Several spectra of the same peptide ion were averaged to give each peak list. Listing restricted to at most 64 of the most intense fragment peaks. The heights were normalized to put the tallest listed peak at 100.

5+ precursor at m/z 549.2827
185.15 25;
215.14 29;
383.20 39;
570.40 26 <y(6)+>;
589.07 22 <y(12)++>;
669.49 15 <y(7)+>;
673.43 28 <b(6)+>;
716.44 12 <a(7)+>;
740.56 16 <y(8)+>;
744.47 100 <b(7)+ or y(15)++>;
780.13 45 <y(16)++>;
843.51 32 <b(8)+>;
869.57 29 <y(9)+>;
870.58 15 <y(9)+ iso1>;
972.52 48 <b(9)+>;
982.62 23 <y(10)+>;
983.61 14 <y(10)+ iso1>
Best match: VHSAYDAVELVADVPGHIEAVASHAGK
Confidence: 90%
Elemental formula: C121H188N34O39
Theoretical neutral mass: 2741.3773 Da
Stretches of unproven order: V1-D6, A7-V8, L10-V11, A12-P15, G16-H17, A22-K27

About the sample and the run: Source species: Zea mays. Fragmentation | HCD. Expect fragment mass errors of up to 0.5 m/z.